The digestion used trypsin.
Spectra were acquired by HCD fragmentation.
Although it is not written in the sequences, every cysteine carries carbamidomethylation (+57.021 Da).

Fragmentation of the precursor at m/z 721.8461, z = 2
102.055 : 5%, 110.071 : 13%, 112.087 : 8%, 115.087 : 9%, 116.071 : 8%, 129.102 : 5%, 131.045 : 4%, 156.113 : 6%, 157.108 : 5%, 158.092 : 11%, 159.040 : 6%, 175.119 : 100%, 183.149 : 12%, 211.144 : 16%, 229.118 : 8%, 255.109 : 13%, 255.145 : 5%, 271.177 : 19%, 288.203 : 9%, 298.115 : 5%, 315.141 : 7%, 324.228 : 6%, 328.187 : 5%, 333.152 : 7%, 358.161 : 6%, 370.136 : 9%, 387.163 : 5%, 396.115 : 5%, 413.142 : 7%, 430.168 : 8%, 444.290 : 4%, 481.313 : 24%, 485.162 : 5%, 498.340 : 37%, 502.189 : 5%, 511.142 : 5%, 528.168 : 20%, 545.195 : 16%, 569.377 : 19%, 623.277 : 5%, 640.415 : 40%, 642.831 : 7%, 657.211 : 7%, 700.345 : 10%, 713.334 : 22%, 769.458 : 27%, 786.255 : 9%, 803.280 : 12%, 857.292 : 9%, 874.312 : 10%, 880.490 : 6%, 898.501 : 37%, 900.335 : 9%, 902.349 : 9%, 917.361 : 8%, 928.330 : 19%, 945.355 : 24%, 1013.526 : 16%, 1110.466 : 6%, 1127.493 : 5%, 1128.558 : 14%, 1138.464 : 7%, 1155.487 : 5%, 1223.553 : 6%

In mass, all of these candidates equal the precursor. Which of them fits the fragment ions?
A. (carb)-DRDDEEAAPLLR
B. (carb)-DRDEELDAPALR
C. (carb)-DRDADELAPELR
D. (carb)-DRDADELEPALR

The answer is A. Matched b and y ions by option: 18 for A, 9 for B, 9 for C and 9 for D.

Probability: 0.99
Ions assigned: 102.055 imm(E) | 112.087 imm(R-NH3) | 131.045 a1 | 157.108 y1-H2O | 158.092 y1-NH3 | 159.040 b1 | 175.119 y1 | 183.149 int PL-CO | 211.144 int PL | 271.177 y2-NH3 | 288.203 y2 | 298.115 b2-NH3 | 315.141 b2 | 324.228 int PLL | 387.163 int RDD | 413.142 b3-NH3 | 430.168 b3 | 481.313 y4-NH3 | 498.340 y4 | 528.168 b4-NH3 | 545.195 b4 | 569.377 y5 | 640.415 y6 | 642.831 y11 2+ | 657.211 b5-NH3 | 713.334 parent-NH3 2+ | 769.458 y7 | 786.255 b6-NH3 | 803.280 b6 | 857.292 b7-NH3 | 874.312 b7 | 880.490 y8-H2O | 898.501 y8 | 917.361 a8 | 928.330 b8-NH3 | 945.355 b8 | 1013.526 y9 | 1127.493 a10 | 1128.558 y10 | 1138.464 b10-NH3 | 1155.487 b10